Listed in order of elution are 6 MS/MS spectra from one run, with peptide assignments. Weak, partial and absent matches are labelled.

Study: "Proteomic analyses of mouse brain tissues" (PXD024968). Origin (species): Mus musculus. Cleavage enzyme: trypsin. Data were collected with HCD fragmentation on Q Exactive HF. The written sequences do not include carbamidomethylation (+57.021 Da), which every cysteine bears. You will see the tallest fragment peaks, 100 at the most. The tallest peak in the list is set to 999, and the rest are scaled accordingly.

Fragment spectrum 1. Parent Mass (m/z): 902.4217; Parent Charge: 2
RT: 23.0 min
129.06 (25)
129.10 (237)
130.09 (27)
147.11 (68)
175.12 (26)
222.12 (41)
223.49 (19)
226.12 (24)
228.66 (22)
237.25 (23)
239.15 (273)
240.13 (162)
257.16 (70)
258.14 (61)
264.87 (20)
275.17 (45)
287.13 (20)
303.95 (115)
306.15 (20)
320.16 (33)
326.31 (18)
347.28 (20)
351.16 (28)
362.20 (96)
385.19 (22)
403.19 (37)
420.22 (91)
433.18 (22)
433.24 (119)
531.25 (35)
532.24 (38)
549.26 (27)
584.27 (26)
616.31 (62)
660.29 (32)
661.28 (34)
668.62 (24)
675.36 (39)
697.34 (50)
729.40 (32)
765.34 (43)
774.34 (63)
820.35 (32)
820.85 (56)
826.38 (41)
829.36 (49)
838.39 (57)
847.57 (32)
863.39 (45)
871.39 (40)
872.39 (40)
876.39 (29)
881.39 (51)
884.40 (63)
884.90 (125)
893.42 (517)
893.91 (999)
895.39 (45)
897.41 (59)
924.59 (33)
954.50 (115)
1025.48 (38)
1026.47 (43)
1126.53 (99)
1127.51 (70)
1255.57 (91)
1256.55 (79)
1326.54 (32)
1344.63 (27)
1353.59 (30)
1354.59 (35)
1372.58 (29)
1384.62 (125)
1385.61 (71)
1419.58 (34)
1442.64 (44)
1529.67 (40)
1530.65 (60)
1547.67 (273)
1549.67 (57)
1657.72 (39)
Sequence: QKYEETQAELEASQK plus a sodium ion in place of a proton (+21.982 Da), site not determined
Match probability: 0.90
Peak annotations: y1-H2O = 129.10, y1-NH3 = 130.09, y1 = 147.11, b2-H2O = 239.15, b2-NH3 = 240.13, b2 = 257.16, y2-NH3 = 258.14, y2 = 275.17, int ASQ = 287.13, y3 = 362.20, b3-NH3 = 403.19, b3 = 420.22, y4 = 433.24, b4-H2O = 531.25, b4-NH3 = 532.24, b4 = 549.26, b5-H2O = 660.29, b5-NH3 = 661.28, y6 = 697.34, b13(2+) = 765.34, y13(2+) = 774.34, b14-H2O(2+) = 820.35, b14-NH3(2+) = 820.85, y7 = 826.38, b14(2+) = 829.36, y14(2+) = 838.39, precursor-H2O(2+) = 893.42, precursor-NH3(2+) = 893.91, y9 = 1025.48, y10 = 1126.53, y11 = 1255.57, b11-H2O = 1353.59, b11-H2O isotope = 1354.59, y12 = 1384.62, b12 = 1442.64, b13 = 1529.67, y13-NH3 = 1530.65, y13 = 1547.67, b14 = 1657.72

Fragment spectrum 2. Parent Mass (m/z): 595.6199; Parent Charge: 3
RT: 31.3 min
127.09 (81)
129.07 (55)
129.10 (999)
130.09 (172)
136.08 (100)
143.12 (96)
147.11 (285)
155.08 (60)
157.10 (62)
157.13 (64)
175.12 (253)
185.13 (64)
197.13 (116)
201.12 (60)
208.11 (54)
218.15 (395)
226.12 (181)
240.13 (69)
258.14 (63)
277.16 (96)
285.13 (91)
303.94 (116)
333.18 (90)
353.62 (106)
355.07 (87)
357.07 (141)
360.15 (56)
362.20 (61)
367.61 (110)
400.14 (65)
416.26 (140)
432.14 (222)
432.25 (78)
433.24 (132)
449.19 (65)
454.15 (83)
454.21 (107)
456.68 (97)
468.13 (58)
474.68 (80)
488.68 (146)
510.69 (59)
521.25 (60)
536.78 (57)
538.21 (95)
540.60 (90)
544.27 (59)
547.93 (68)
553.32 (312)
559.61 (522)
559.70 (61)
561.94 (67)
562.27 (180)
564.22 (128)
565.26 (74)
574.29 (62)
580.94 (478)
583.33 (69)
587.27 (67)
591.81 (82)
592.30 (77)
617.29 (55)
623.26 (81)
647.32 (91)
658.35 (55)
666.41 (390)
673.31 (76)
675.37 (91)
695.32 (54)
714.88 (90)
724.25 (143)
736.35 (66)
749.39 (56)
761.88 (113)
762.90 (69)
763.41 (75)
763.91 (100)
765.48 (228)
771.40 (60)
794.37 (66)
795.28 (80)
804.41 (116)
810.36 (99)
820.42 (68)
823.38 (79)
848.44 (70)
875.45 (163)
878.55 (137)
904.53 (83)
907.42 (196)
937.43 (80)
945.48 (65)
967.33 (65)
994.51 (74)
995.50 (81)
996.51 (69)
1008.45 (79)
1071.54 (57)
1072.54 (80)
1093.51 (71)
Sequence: TPGAM[Oxidation]EHELVLHQLR, carrying a calcium ion in place of two protons (+37.947 Da) at an undetermined site
Match probability: 0.70
Other possibilities: TP[Oxidation]GAMEHELVLHQLR with a calcium ion in place of two protons (+37.947 Da) (unlocalised), probability 0.20
Peak annotations, taking the likeliest candidate: y1 = 175.12, y4(2+) = 277.16, y3 = 416.26, b8(2+) = 454.15, b9(2+) = 510.69, y4 = 553.32, y14(3+) = 561.94, precursor-CH4SO(3+) = 574.29, y9(2+) = 591.81, y10-H2O(2+) = 647.32, y5 = 666.41, y6 = 765.48, y7 = 878.55

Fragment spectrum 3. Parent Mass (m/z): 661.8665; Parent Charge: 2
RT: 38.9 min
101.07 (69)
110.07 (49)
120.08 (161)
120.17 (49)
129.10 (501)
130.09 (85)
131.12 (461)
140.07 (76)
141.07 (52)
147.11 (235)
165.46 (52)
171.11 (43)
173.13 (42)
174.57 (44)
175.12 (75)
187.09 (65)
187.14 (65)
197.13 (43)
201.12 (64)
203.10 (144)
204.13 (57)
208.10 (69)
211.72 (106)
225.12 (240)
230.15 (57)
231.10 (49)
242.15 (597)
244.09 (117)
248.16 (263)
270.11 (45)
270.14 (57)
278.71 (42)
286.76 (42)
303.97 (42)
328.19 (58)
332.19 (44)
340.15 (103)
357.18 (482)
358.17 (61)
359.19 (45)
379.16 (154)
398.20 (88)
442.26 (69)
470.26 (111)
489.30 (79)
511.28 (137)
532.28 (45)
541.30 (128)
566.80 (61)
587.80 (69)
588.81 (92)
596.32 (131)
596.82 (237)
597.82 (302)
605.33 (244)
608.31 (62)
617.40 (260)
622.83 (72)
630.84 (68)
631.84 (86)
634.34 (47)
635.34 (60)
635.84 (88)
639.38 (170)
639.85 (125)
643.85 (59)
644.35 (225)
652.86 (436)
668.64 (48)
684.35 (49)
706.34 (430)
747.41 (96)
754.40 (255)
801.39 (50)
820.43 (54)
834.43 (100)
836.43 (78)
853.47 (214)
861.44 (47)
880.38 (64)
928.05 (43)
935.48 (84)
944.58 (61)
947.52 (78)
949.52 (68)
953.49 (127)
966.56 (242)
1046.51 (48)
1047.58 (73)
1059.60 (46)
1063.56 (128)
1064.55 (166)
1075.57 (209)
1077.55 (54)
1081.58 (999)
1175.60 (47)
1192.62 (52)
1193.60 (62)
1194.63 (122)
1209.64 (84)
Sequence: LQDLVDKLQTK plus a sodium ion in place of a proton (+21.982 Da), site not determined
Match probability: 0.90
Peak annotations: imm. Q = 101.07, y1-H2O = 129.10, y1-NH3 = 130.09, y1 = 147.11, b2-NH3 = 225.12, y2-H2O = 230.15, b2 = 242.15, int QD = 244.09, y2 = 248.16, int DLV = 328.19, b3-NH3 = 340.15, b3 = 357.18, y3-NH3 = 359.19, a4 = 442.26, b4 = 470.26, y4 = 489.30, y9(2+) = 541.30, b10(2+) = 588.81, y10-H2O(2+) = 596.32, y10-NH3(2+) = 596.82, y10(2+) = 605.33, y5 = 617.40, precursor-H2O(2+) = 652.86, b6 = 706.34, y6 = 754.40, b7 = 834.43, y7 = 853.47, b8 = 947.52, y8-NH3 = 949.52, y8 = 966.56, a9 = 1047.58, y9-H2O = 1063.56, y9-NH3 = 1064.55, b9 = 1075.57, y9 = 1081.58, y10-NH3 = 1192.62, y10 = 1209.64

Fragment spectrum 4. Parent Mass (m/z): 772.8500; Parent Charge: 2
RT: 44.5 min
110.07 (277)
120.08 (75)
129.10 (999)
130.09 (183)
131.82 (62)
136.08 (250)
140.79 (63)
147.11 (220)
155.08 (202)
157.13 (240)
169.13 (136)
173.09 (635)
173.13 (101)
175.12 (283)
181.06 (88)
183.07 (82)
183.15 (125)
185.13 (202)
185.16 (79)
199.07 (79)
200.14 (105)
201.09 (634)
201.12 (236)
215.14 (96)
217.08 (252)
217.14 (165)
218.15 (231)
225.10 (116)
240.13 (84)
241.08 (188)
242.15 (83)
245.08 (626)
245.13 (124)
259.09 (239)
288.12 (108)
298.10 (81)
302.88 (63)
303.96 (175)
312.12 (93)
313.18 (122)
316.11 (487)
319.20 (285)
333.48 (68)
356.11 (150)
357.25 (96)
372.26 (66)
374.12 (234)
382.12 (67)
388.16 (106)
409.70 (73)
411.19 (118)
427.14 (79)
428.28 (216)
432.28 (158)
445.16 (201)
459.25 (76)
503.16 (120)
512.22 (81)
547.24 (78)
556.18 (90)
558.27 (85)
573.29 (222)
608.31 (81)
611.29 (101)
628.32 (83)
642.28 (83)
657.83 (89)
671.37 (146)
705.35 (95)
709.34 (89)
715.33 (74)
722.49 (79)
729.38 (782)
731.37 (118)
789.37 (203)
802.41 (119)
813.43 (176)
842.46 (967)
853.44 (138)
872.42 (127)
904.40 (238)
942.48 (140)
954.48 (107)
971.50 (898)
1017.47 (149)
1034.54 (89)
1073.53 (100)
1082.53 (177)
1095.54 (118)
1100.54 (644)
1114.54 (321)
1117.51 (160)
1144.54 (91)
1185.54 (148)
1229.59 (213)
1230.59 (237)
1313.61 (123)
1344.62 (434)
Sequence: AEDEEEIN[Ammonia-loss]AELTAK
Match probability: 0.70
Peak annotations: y1-H2O = 129.10, y1-NH3 = 130.09, y1 = 147.11, a2 = 173.09, b2-H2O = 183.07, y2-H2O = 200.14, b2 = 201.09, y2-NH3 = 201.12, int LT = 215.14, int ED-CO = 217.08, y2 = 218.15, int EE-H2O = 241.08, int ED = 245.08, int EE = 259.09, a3 = 288.12, b3-H2O = 298.10, b3 = 316.11, y3 = 319.20, int EDE-H2O = 356.11, int EDE = 374.12, int EIN[Ammonia-loss]A = 411.19, b4-H2O = 427.14, y4 = 432.28, b4 = 445.16, int EDEE = 503.16, b5-H2O = 556.18, y7 = 729.38, y8 = 842.46, y9-NH3 = 954.48, y9 = 971.50, y10-H2O = 1082.53, y10 = 1100.54, y11 = 1229.59, y11 isotope = 1230.59, y12 = 1344.62

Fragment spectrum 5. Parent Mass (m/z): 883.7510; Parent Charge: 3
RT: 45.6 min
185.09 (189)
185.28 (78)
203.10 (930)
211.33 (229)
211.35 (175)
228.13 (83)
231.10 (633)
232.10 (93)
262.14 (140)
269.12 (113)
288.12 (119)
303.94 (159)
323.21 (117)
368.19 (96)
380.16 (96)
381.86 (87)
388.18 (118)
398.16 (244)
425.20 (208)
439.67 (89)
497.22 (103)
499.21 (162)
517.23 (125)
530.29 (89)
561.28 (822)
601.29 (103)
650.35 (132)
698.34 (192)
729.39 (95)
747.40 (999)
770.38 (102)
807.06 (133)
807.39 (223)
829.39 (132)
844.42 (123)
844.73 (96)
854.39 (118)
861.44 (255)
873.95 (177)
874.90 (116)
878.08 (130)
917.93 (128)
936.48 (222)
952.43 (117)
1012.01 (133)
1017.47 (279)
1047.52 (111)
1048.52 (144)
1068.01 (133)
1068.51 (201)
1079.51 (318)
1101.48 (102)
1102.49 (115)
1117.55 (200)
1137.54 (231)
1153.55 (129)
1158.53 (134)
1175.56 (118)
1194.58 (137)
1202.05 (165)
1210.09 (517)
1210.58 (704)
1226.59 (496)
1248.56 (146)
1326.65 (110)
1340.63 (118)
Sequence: TEGGATVTVKDDQVFSMNPPKYDK, carrying a sodium ion in place of a proton (+21.982 Da) at an undetermined site
Match probability: 0.90
Peak annotations: a2 = 203.10, int QV = 228.13, b2 = 231.10, y2 = 262.14, b3 = 288.12, b5-H2O = 398.16, y3 = 425.20, b6-H2O = 499.21, b6 = 517.23, y5 = 650.35, y6-H2O = 729.39, y6 = 747.40, y22(3+) = 807.06, y22(3+) isotope = 807.39, b16(2+) = 829.39, y7-NH3 = 844.42, y7 = 861.44, precursor-NH3(3+) = 878.08, y17(2+) = 1017.47, y9 = 1079.51, y19(2+) = 1117.55, b22(2+) = 1194.58, y22(2+) = 1210.09, y10 = 1226.59

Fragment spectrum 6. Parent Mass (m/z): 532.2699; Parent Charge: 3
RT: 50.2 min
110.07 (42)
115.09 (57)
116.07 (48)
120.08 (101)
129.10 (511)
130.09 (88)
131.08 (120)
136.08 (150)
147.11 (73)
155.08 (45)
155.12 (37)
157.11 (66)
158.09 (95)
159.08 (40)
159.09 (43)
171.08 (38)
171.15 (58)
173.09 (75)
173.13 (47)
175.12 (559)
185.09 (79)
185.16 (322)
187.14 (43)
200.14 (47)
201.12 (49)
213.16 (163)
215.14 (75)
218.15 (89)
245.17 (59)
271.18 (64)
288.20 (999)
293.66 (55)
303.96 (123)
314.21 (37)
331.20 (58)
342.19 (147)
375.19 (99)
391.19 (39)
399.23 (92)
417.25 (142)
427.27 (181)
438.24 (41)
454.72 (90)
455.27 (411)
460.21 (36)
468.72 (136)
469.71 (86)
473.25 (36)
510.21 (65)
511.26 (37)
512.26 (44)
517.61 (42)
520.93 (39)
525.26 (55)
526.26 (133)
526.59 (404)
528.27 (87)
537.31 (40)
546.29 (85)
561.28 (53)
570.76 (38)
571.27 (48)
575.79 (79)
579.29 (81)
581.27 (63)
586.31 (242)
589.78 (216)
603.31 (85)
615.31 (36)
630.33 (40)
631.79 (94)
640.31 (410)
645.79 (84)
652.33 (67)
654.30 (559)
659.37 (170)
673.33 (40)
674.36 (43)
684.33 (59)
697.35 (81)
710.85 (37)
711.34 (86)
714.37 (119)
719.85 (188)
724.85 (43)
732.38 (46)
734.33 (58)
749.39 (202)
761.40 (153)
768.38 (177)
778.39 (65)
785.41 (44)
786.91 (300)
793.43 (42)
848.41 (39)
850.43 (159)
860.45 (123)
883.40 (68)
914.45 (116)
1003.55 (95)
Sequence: RANLMQAEIEELR with a sodium ion in place of a proton (+21.982 Da); the site is not settled
Match probability: 0.90
Peak annotations: y1-H2O = 157.11, y1-NH3 = 158.09, y1 = 175.12, y2-NH3 = 271.18, y2 = 288.20, b5(2+) = 293.66, b3 = 342.19, y3-H2O = 399.23, y3 = 417.25, a4 = 427.27, b4-NH3 = 438.24, b4 = 455.27, b8-NH3(2+) = 460.21, b8(2+) = 468.72, b9(2+) = 525.26, precursor-H2O(3+) = 526.26, precursor-NH3(3+) = 526.59, y4-H2O = 528.27, y4 = 546.29, y9(2+) = 570.76, b10-NH3(2+) = 581.27, b5 = 586.31, b10(2+) = 589.78, b11-NH3(2+) = 645.79, b11(2+) = 654.30, y5 = 659.37, y11(2+) = 684.33, b6-NH3 = 697.35, b12(2+) = 710.85, y12-NH3(2+) = 711.34, b6 = 714.37, y12(2+) = 719.85, b7-NH3 = 768.38, b7 = 785.41